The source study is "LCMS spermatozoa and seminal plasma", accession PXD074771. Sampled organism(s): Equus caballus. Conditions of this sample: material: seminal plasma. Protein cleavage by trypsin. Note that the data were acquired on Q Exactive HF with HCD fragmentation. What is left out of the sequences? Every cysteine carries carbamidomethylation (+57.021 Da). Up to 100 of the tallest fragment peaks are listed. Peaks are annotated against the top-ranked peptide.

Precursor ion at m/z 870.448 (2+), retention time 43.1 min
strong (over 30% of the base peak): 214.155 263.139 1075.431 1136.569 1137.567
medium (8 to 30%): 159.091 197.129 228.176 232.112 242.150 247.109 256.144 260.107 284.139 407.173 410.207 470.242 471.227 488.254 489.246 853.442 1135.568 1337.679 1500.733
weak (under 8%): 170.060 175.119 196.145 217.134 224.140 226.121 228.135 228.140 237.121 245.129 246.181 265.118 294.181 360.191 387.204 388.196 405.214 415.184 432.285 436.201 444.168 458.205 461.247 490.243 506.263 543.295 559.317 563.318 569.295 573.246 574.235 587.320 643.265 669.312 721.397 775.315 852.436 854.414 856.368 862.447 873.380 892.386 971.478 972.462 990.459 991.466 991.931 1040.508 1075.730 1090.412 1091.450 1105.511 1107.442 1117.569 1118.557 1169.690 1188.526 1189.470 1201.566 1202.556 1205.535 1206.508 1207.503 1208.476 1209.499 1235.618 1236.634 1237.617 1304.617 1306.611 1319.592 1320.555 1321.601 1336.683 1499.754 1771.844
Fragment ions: {"a(2)": 214.155, "b(2)": 242.150, "y(10)": 1135.568, "b(4)-H2O": 488.254, "immonium W": 159.091, "b(2)-H2O": 224.140, "b(5)-H2O": 587.320, "b(3)": 405.214, "b(4)": 506.263, "b(3)-H2O": 387.204, "y(7)": 721.397, "y(2)": 246.181, "y(8)": 852.436, "y(5)": 563.318, "y(4)": 432.285}
Shortlist: {"QIYTVPWMGTMSVVK": "95%"}
Formula: C80H126N18O21S2
Matched intensity: 17%
Backbone bonds with an ion: 9 of 14
Taxon: Equus caballus
Cleavage: one end was not made by the enzyme